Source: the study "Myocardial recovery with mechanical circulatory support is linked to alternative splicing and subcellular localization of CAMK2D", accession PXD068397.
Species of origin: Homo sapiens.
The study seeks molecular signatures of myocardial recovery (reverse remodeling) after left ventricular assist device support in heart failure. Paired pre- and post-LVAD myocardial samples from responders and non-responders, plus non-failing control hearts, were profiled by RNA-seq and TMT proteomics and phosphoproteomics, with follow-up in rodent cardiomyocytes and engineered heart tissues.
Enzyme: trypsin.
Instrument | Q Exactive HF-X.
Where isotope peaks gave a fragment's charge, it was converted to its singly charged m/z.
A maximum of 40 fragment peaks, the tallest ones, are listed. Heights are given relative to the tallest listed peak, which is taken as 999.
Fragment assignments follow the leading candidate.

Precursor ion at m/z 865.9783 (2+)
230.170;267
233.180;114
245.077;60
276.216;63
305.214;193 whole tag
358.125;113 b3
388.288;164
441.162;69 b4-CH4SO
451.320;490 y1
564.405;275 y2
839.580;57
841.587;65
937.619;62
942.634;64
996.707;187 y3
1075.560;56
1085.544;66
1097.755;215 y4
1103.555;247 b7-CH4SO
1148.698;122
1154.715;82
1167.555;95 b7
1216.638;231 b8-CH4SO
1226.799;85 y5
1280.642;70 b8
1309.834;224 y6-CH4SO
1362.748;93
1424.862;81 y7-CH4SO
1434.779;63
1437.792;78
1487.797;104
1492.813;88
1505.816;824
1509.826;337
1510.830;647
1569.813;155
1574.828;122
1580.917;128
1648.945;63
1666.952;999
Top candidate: [Acetyl]-AEDM[Oxidation]ETK[TMTpro]IK[TMTpro] (prob. 99%)
Mods: acetylation on the N-terminus, oxidation on M4, a TMTpro tag on K7 and a TMTpro tag on K9
Calculated monoisotopic mass: 1729.9417 Da
Matched intensity: 34%
Cleavages seen: 6 of 8
From protein: Cytochrome c oxidase subunit 6B1 (COX6B1, P14854)
Organism: Homo sapiens
Precursor neutral mass: 1729.942 Da
Residues the ladder does not order: A1-D3